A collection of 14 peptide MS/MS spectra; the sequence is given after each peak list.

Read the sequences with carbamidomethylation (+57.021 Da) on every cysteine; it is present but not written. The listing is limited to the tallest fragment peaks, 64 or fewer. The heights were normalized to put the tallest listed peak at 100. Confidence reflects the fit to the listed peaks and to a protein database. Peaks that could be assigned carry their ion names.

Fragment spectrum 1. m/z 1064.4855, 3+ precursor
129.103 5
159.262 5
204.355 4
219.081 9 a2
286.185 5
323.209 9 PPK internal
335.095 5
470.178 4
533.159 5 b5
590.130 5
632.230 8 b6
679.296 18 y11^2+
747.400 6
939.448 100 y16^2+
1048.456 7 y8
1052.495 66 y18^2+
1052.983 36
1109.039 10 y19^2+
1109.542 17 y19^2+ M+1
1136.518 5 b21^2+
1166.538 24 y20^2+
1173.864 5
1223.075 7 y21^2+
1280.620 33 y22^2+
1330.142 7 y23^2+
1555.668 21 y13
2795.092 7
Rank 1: DMDGNVDIDLPEPPKPTPPDQETEEEQR
Est. probability: 90%
Mods: none
Precursor mass error: +3.1 ppm
Bonds covered: 11 of 27
Species: Homo sapiens

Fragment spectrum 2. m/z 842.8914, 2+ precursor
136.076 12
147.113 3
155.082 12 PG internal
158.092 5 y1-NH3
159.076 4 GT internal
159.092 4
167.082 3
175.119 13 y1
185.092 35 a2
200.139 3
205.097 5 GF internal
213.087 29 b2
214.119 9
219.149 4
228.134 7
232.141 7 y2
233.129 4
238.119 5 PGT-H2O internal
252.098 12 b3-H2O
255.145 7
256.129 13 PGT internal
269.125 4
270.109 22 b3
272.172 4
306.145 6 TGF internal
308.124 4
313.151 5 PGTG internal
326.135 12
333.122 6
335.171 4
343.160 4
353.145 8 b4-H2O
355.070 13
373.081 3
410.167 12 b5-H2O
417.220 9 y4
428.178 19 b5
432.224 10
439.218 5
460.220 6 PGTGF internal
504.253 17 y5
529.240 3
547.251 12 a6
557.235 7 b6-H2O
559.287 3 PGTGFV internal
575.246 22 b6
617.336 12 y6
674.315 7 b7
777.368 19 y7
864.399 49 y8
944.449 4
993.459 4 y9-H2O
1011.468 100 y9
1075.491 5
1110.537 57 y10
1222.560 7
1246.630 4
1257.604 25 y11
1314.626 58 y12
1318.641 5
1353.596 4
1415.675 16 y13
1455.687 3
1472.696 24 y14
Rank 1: DPGTGFVFSCLSGQGR
Est. probability: 99%
Mods: only the fixed ones
Precursor mass error: +0.4 ppm
Bonds covered: 13 of 15
Species: Homo sapiens

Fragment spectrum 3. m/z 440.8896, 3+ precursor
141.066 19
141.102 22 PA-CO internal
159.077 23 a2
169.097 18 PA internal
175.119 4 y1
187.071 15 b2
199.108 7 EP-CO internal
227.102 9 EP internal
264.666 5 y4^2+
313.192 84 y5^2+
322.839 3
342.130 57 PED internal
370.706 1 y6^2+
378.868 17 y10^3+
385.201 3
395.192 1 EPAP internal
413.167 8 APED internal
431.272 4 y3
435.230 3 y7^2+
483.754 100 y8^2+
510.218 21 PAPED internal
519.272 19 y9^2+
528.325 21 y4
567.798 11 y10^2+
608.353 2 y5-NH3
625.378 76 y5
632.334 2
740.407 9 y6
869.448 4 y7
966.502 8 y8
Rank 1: GEPAPEDPPKQR
Est. probability: 99%
Mods: none
Precursor mass error: -0.0 ppm
Bonds covered: 9 of 11
Species: Homo sapiens

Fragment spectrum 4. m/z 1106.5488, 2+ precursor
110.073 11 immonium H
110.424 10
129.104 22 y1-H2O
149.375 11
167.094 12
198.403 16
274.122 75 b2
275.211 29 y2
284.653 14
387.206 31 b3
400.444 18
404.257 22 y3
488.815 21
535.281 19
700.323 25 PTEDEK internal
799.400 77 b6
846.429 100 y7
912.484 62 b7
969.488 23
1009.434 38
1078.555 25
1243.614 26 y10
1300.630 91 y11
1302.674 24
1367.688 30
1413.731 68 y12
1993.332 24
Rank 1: SWLFQHIGHPYPTEDEKK
Est. probability: 90%
Mods: none
Precursor mass error: +3.7 ppm
Bonds covered: 8 of 17
Species: Homo sapiens

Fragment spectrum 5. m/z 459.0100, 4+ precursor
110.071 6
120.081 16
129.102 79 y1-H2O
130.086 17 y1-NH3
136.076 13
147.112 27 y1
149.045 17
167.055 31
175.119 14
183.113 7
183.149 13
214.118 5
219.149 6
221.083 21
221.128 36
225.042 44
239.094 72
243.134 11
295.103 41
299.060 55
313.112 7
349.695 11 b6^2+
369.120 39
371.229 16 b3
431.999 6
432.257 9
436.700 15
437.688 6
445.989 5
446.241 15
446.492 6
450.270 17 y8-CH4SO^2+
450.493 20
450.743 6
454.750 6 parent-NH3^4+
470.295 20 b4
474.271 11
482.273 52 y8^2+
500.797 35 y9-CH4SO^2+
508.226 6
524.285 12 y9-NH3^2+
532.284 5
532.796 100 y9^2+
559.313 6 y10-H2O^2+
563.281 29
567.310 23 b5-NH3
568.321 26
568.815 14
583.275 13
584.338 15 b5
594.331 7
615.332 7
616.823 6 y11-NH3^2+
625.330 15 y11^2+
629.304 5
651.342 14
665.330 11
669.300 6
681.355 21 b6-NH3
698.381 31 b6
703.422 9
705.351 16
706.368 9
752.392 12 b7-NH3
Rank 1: KIEVNNATARVM(ox)TNKK
Est. probability: 90%
Mods: oxidation on M12
Precursor mass error: +9.3 ppm
Bonds covered: 7 of 15

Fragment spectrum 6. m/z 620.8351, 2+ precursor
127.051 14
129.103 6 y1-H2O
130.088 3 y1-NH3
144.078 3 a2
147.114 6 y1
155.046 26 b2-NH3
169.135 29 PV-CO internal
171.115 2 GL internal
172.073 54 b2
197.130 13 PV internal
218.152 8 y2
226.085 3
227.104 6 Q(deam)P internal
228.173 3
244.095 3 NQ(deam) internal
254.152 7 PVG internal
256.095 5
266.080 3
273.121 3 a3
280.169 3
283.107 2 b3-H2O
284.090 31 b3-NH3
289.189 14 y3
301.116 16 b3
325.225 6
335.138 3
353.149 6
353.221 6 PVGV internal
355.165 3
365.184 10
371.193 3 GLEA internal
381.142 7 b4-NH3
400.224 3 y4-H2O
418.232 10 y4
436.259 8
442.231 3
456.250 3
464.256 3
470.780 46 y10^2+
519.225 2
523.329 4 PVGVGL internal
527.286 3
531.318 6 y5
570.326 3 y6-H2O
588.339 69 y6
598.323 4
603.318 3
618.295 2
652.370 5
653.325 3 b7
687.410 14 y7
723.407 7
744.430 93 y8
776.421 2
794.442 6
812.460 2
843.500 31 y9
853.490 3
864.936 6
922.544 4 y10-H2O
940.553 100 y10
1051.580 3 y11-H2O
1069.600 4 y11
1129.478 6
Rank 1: GNQ(deam)PVGVGLEAAK
Est. probability: 99%
Mods: deamidation on Q3
Precursor mass error: +7.8 ppm
Bonds covered: 11 of 12
Species: Homo sapiens

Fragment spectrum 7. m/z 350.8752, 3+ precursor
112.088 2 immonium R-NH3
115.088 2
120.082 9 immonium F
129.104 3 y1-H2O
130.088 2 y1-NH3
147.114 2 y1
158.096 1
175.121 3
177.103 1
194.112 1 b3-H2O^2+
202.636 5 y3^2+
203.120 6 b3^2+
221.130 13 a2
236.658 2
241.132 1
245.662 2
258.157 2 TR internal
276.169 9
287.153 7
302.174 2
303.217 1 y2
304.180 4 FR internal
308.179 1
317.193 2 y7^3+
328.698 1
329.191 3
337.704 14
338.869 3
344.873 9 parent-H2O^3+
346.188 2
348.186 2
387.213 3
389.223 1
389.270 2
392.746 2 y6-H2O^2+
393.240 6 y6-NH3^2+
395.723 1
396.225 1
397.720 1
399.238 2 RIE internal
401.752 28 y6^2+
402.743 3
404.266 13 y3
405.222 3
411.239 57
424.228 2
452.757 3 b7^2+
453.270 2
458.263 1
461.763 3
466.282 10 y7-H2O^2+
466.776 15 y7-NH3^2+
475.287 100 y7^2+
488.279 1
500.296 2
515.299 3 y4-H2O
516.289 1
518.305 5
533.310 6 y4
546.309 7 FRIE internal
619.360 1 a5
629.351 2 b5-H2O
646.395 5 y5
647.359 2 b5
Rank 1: TFRIETRK
Est. probability: 99%
Mods: none
Precursor mass error: +5.3 ppm
Bonds covered: 7 of 7
Species: Homo sapiens

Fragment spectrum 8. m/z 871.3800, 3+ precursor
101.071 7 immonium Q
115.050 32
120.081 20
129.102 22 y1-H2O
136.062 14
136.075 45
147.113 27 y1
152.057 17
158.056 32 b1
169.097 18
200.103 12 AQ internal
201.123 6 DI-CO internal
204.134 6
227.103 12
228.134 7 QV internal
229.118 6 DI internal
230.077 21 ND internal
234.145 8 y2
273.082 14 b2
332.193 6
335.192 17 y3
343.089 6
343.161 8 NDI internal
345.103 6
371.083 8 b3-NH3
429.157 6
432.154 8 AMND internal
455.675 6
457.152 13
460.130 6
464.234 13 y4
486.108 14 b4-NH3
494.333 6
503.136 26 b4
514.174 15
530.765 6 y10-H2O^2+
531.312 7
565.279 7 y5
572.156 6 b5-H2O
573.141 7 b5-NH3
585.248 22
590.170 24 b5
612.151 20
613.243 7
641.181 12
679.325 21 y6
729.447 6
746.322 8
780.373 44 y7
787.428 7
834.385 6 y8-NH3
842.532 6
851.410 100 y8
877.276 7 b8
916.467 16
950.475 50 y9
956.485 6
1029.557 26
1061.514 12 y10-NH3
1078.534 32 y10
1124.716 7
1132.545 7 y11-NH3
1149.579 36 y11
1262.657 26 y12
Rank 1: (carb)-NDDDSSEAMNDILAQVATNTETSK
Est. probability: 99%
Mods: carbamylation on the N-terminus
Precursor mass error: -0.4 ppm
Bonds covered: 17 of 23
Species: Homo sapiens

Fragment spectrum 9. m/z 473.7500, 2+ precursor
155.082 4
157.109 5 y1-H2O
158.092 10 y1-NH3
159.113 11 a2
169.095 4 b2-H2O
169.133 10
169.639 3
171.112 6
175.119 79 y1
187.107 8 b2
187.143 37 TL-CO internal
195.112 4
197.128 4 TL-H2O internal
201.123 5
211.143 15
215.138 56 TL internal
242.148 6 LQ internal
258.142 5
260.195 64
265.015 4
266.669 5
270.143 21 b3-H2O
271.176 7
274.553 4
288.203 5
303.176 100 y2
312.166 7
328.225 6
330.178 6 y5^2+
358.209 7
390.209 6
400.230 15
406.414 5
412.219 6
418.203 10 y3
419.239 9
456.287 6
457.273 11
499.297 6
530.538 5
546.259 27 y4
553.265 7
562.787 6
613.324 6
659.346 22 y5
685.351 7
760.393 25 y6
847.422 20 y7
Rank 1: VSTLQN(deam)QR
Est. probability: 95%
Mods: deamidation on N6
Precursor mass error: -2.7 ppm
Bonds covered: 7 of 7
Species: Homo sapiens

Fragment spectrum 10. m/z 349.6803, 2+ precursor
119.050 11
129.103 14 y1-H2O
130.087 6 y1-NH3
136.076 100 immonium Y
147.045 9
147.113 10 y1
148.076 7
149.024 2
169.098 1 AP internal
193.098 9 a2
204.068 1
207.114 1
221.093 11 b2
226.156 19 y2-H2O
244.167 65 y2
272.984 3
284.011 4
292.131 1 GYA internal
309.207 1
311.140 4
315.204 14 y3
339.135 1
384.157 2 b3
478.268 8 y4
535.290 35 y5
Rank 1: YGYAPK
Est. probability: 99%
Mods: none
Precursor mass error: +3.6 ppm
Bonds covered: 5 of 5
Species: Homo sapiens

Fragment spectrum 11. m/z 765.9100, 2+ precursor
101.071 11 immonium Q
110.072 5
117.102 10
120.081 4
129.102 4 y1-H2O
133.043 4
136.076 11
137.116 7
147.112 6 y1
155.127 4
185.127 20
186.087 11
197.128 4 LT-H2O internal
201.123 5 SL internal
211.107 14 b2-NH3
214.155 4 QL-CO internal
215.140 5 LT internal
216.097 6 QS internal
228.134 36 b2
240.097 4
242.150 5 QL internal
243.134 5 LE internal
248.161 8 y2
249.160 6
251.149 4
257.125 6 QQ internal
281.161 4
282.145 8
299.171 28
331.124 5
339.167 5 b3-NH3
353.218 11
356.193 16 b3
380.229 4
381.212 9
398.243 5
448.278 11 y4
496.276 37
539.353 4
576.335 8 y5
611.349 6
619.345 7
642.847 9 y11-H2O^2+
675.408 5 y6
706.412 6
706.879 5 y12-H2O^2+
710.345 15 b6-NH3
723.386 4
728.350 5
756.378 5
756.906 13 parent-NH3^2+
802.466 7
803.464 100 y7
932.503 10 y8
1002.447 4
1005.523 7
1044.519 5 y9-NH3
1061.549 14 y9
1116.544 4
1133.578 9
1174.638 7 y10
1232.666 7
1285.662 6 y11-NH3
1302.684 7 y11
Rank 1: VQQLEEQVQSLTK with an M+1 precursor
Est. probability: 90%
Mods: none
Bonds covered: 10 of 12
Species: Homo sapiens

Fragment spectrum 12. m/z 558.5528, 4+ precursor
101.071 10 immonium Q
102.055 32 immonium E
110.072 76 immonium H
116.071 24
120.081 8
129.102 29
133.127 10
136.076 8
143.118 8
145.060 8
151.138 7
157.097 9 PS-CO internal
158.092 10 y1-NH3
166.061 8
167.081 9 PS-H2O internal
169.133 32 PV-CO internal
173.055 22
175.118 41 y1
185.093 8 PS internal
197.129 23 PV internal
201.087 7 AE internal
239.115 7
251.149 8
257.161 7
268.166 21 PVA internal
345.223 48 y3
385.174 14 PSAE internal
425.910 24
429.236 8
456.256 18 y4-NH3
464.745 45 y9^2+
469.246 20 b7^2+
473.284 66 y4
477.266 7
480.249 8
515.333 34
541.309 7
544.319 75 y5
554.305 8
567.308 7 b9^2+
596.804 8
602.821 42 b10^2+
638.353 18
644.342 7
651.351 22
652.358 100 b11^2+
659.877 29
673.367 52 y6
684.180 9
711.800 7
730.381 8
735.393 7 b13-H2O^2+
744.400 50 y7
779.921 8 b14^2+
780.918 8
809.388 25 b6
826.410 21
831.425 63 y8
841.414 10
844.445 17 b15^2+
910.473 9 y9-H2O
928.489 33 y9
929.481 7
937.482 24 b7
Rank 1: KREEEHKPVAVPSAEAQGLR
Est. probability: 99%
Mods: none
Precursor mass error: +0.1 ppm
Bonds covered: 12 of 19
Species: Homo sapiens

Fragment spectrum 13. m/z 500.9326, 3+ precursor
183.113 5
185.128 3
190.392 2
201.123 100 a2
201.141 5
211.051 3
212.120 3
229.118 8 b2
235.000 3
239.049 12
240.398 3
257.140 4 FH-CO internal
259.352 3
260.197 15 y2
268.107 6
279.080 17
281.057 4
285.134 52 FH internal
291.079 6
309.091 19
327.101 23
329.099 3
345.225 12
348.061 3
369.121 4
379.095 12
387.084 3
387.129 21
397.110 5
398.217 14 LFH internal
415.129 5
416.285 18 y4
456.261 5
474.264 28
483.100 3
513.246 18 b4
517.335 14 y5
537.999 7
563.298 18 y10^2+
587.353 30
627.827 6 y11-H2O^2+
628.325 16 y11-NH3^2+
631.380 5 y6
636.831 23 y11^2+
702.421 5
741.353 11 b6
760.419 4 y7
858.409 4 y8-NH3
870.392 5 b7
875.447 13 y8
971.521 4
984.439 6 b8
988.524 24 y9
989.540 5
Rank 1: DLFHLDENTGVIK
Est. probability: 99%
Mods: none
Precursor mass error: +9.3 ppm
Bonds covered: 9 of 12
Species: Homo sapiens

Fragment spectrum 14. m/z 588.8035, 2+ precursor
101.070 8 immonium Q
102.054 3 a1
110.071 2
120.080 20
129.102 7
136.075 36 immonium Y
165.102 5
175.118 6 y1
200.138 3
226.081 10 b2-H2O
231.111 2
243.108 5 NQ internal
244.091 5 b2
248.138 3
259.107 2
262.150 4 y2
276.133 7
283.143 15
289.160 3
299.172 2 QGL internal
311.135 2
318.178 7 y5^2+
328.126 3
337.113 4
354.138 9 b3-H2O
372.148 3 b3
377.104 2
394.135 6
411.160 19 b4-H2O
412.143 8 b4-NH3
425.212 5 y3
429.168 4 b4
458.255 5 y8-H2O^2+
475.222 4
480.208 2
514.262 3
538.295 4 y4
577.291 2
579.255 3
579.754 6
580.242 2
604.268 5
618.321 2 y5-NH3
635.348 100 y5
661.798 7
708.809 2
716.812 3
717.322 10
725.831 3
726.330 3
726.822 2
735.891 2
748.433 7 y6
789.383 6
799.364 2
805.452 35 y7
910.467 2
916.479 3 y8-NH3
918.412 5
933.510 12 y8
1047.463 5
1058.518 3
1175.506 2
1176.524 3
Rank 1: ENQGLPLYSR
Est. probability: 99%
Mods: none
Precursor mass error: -0.9 ppm
Bonds covered: 8 of 9
Species: Homo sapiens

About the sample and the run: The sample analysed here came from Homo sapiens. Enzyme used for proteolysis: trypsin. The experiment used HCD for fragmentation.